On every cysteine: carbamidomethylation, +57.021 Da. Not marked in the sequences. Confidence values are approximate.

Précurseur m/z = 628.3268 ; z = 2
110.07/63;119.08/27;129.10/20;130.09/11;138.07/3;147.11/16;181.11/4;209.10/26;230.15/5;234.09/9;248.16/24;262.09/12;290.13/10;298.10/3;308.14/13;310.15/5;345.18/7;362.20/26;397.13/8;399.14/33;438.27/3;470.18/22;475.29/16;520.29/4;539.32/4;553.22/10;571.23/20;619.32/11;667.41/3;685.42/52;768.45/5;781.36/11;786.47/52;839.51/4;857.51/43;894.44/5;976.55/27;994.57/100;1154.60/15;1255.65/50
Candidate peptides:
#1 TCHATPLLNTK	0.99
Modified residues: only the fixed ones | Chemical formula: C53H90N16O17S | Matched intensity: 91% | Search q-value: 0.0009 | Order not shown by the fragments: P6-L7
Ion assignments: 994.57 y9, 110.07 immonium H, 685.42 y6, 786.47 y7, 1255.65 p, 857.51 y8, 399.14 b3, 976.55 y9-H2O, 209.10 internal HA, 362.20 y3, 248.16 y2, 470.18 b4, 129.10 y1-H2O, 571.23 b5, 475.29 y4, 147.11 y1, 1154.60 y10, 262.09 b2, 619.32 p-H2O^2, 781.36 b7, 130.09 y1-NH3, 553.22 b5-H2O, 234.09 a2, 345.18 y3-NH3, 310.15 internal HAT, 230.15 y2-H2O, 768.45 y7-H2O, 894.44 b8, 539.32 internal PLLNT, 181.11 internal HA-CO, 667.41 y6-H2O, 298.10 internal CH, 438.27 internal PLLN

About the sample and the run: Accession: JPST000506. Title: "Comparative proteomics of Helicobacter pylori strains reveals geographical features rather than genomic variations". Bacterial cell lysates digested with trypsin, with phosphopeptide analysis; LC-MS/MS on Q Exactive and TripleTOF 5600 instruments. Experimental condition: organism: Helicobacter pylori. The protease here was trypsin.